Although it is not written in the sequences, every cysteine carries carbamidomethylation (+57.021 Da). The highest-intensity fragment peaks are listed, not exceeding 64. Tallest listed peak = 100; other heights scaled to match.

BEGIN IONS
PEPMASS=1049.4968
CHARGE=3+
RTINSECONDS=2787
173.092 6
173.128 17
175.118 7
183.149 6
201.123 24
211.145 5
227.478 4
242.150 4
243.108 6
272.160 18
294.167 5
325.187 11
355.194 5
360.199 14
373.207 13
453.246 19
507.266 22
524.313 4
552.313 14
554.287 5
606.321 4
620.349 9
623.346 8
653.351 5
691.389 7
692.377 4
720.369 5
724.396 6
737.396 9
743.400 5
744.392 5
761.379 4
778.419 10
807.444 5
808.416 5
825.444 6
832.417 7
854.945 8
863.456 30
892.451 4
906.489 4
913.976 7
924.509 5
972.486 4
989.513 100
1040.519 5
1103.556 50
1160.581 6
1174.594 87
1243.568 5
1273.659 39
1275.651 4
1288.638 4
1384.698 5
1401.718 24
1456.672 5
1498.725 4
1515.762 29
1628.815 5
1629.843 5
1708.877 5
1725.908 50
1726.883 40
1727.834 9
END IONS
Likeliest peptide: TYHDLCEGSANQLQQLQSQLAQQTEQK
Certainty: 0.60
Fragment ions: 761.379 -> y6 | 832.417 -> y7 | 1160.581 -> y10 | 1288.638 -> y11 | 1384.698 -> y12-NH3 | 1401.718 -> y12

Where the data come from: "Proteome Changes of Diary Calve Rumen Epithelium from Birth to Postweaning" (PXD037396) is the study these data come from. Sample: Bos taurus. Digestion enzyme: trypsin. MS instrument: Q Exactive HF | fragmentation: HCD.